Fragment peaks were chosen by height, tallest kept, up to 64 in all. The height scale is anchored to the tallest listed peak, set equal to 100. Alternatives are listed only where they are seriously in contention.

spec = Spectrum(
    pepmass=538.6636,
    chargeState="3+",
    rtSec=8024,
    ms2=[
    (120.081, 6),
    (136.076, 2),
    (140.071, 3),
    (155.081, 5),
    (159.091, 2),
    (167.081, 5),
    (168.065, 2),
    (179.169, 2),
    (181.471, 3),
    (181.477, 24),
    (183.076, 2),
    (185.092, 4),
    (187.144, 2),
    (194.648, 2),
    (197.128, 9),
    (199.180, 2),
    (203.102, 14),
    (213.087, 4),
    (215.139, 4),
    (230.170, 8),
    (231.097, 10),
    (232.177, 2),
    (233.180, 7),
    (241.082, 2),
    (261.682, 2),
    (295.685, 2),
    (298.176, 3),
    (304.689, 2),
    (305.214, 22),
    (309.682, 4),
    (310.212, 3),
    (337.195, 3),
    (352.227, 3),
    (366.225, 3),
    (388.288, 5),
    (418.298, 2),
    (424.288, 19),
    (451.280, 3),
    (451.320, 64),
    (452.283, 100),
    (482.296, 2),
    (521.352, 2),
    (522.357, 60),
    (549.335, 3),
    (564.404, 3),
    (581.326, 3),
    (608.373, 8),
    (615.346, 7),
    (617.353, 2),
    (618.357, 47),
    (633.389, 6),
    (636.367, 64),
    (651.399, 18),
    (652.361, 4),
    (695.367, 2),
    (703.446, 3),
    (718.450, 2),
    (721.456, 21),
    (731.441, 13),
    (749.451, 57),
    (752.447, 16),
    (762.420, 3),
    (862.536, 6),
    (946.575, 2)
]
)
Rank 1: (tmtpro)-FPSLLTEAK(tmtpro)
Reliability: 0.99
Modifications: a TMTpro tag on the N-terminus and a TMTpro tag on K9
Elemental formula: C63[13C]14H126N12[15N]4O20
Monoisotopic mass: 1612.9685 Da
Mass error: +0.3 ppm
Explained intensity: 82%
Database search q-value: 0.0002
Precursor neutral mass: 1612.969 Da
Stretches of unproven order: none
Peak identities: 120.08 [imm(F)]; 167.08 [int PS-H2O]; 185.09 [int PS]; 187.14 [int LT-CO]; 197.13 [int LT-H2O]; 203.10 [int TE-CO]; 213.09 [int TE-H2O]; 215.14 [int LT]; 231.10 [int TE]; 261.68 [y2^2]; 298.18 [int PSL]; 305.21 [tag ion]; 424.29 [a1]; 451.32 [y1]; 452.28 [b1]; 522.36 [y2]; 549.34 [b2]; 608.37 [a3]; 618.36 [b3-H2O]; 633.39 [y3-H2O]; 636.37 [b3]; 651.40 [y3]; 721.46 [a4]; 731.44 [b4-H2O]; 749.45 [b4]; 752.45 [y4]; 862.54 [b5]

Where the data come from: The study covers Homo sapiens and Mus musculus. The study tests whether the enzyme PCMT1 forms the C-terminal cyclic imide degron recognised by cereblon (CRBN), and how PCMT1 and CRBN regulate substrates such as GLUL and PPA1. The deposited runs are high-pH fractions of one TMT-multiplexed proteome of hippocampus from wild-type and Crbn knockout mice, with 4 mice per genotype. Urea lysis, reduction and alkylation, methanol-chloroform precipitation, Lys-C/trypsin digestion, TMTpro 16-plex labelling, high-pH reverse-phase fractionation into 20 pooled fractions, LC-MS/MS on an Orbitrap Eclipse. The sample: run type: fraction series; material: hippocampus; tmt channels: wild type and Crbn knockout mice (4 each); fraction: 4. Enzyme used for proteolysis: trypsin. Acquisition details: instrument Orbitrap Eclipse, fragmentation HCD.